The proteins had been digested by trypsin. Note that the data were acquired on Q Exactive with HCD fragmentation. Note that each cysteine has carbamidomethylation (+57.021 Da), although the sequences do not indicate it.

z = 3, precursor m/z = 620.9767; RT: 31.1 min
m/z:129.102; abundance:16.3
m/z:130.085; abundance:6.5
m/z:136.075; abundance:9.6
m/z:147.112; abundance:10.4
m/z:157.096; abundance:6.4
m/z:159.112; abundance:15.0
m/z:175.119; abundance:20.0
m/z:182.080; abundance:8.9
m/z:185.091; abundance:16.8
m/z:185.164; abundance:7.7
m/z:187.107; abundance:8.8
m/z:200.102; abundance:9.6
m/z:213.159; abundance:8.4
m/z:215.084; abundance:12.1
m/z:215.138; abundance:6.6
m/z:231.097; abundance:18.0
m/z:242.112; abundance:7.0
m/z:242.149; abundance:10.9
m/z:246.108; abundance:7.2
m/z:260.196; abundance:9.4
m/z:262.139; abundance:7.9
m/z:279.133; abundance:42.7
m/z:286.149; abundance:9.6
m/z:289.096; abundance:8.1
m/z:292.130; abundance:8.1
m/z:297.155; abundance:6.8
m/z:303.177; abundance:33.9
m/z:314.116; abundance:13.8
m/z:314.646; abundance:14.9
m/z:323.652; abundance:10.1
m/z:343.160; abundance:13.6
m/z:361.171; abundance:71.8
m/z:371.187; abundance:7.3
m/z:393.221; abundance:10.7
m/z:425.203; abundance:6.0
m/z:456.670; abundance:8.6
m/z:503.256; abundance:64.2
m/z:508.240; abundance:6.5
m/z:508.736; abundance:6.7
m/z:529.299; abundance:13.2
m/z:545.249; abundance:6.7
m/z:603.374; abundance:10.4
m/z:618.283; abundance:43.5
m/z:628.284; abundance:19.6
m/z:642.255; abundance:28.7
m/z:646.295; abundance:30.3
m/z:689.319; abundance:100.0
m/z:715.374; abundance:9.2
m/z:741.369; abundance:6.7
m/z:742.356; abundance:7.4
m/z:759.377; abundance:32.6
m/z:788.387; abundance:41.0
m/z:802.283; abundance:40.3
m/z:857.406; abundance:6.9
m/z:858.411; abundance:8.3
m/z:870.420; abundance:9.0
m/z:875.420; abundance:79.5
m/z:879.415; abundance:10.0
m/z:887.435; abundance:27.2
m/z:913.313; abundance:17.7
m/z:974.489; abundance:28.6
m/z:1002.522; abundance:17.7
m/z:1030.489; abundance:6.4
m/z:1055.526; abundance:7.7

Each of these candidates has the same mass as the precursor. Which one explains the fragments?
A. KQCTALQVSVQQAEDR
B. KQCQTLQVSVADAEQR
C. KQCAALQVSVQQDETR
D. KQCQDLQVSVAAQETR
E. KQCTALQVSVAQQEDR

Option: B; peptide: KQCQTLQVSVADAEQR.

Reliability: firm, 99%
Peak labels: 689.319 (y6); 875.420 (y8); 503.256 (y4); 618.283 (y5); 788.387 (y7); 303.177 (y2); 759.377 (b6); 646.295 (b5); 974.489 (y9); 887.435 (b7); 175.119 (y1); 628.284 (b5-H2O); 159.112 (internal-VS-CO); 314.646 (b5-H2O++); 242.149 (internal-LQ); 323.652 (b5++); 286.149 (y2-NH3); 187.107 (internal-VS); 289.096 (internal-QC); 1055.526 (b9-H2O); 742.356 (b6-NH3); 371.187 (b6-H2O++); 857.406 (y8-H2O); 741.369 (b6-H2O); 545.249 (b4); 215.138 (internal-TL)